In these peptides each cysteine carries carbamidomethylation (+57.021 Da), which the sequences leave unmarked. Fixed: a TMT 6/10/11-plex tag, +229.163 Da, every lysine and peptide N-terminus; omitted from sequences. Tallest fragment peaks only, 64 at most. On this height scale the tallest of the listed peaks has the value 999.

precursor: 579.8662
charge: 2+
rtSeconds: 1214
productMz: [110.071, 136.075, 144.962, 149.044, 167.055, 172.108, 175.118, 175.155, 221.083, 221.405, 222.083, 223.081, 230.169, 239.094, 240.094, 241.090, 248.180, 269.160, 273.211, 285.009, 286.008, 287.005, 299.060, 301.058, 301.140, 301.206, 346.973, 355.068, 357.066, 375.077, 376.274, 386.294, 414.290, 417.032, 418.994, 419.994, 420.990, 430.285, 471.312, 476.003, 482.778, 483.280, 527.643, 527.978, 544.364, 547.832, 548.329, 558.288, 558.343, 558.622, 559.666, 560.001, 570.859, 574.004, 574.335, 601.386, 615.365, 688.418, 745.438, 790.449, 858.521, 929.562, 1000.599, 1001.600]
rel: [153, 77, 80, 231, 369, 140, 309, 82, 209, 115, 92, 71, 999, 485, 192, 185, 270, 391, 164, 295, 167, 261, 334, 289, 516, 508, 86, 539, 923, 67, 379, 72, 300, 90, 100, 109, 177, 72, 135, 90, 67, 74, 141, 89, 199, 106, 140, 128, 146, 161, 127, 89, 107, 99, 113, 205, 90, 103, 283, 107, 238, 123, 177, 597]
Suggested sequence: ALGSGPAK
Probability correct: 99%
Other possibilities: n/a
Elemental formula: C46[13C]8H93N11[15N]2O14
Monoisotopic mass: 1157.7174 Da
Precursor error: +0.4 ppm
Explained intensity: 29%
Cleavages seen: 6 of 7
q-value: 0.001
Protein match: DUF4198 domain-containing protein (DQK91_18590, A0A6P1ZCS2)
Stretches of unproven order: P6-A7
Matched peaks:
- tag ion, 230.169
- a1, 273.211
- b1, 301.206
- y1, 376.274
- a2, 386.294
- b2, 414.290
- y2-NH3, 430.285
- b3, 471.312
- y3, 544.364
- b4, 558.343
- p-H2O^2+, 570.859
- y4, 601.386
- b5, 615.365
- y5, 688.418
- y6, 745.438
- y7, 858.521

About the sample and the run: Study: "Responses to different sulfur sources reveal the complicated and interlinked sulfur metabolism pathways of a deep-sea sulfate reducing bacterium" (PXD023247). In terms of species, the sample is from Oceanidesulfovibrio marinus. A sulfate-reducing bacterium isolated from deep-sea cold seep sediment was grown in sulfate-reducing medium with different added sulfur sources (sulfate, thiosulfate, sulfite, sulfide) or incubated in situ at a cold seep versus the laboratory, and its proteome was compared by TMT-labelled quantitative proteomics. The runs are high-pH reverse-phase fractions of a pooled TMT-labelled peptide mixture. The protein sample was treated with trypsin for digestion. Fragmentation by HCD; spectra measured on Q Exactive Plus.